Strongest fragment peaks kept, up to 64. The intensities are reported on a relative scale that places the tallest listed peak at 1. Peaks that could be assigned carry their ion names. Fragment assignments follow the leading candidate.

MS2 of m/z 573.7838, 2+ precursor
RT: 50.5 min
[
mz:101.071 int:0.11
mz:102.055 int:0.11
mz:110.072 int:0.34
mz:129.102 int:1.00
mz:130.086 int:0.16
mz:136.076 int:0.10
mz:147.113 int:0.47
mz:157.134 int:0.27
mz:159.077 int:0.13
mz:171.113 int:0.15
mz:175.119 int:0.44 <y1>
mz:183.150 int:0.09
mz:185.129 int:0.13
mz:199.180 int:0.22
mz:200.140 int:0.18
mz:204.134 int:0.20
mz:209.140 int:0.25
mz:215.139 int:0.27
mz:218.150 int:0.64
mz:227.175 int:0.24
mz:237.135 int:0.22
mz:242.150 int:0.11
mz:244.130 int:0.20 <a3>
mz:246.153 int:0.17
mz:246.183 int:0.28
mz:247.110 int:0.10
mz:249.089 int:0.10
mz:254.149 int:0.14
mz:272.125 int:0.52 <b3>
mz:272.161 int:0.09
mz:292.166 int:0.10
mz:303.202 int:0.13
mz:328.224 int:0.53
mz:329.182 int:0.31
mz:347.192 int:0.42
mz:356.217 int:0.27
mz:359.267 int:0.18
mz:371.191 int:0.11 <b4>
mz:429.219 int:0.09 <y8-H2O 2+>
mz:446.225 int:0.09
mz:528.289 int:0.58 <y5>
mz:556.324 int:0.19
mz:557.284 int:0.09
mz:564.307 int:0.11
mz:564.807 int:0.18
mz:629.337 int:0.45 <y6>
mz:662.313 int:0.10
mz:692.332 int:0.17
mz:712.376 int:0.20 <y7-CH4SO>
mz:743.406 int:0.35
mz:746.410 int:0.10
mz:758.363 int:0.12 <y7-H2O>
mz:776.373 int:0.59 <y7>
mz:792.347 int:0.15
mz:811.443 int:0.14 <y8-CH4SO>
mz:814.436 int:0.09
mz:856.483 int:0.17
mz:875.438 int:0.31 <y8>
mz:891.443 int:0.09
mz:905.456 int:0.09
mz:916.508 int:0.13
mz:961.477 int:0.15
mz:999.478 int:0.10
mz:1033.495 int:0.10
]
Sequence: DGVVM[+15.9949]TPAANR (confidence 0.99)
Modifications: oxidation on M5
Formula: C46H79N15O17S
Calculated mass: 1145.5499 Da
Precursor error: +2.7 ppm
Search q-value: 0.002
Residues whose order the peaks leave open: D1-V3, P7-N10

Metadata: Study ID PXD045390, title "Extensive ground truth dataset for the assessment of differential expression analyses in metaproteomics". The protein sample was treated with trypsin for digestion. Run on Orbitrap Exploris 480, fragmented with HCD.